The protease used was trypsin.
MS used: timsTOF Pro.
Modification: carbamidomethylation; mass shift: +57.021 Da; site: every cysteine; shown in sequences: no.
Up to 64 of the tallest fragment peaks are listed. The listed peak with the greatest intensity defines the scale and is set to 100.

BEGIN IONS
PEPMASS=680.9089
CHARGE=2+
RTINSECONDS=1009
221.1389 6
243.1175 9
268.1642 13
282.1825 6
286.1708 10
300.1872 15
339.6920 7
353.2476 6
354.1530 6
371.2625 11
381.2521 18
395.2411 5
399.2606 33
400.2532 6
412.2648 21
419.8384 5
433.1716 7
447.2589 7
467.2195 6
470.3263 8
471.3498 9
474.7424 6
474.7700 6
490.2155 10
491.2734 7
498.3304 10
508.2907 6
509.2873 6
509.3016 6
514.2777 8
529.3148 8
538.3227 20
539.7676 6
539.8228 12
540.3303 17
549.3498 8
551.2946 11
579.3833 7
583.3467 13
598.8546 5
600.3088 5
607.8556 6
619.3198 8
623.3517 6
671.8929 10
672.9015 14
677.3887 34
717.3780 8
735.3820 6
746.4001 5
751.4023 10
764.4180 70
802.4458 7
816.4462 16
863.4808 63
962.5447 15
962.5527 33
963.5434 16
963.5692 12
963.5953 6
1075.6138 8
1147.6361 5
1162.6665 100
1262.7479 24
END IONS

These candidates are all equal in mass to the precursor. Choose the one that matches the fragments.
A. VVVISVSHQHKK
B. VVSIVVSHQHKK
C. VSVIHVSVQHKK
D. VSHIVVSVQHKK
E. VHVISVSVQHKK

B, that is, VVSIVVSHQHKK.

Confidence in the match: 99%
Marked peaks:
* 268.1642 = b3-H2O+
* 286.1708 = b3+
* 371.2625 = a4+
* 381.2521 = b4-H2O+
* 395.2411 = y3-NH3+
* 399.2606 = b4+
* 412.2648 = y3+
* 490.2155 = int. SHQH
* 498.3304 = b5+
* 529.3148 = y9-H2O++
* 538.3227 = y9++
* 540.3303 = y4+
* 579.3833 = b6-H2O+
* 598.8546 = b11-H2O++
* 607.8556 = b11++
* 671.8929 = precursor-H2O++
* 677.3887 = y5+
* 746.4001 = y6-H2O+
* 764.4180 = y6+
* 863.4808 = y7+
* 962.5527 = y8+
* 1162.6665 = y10+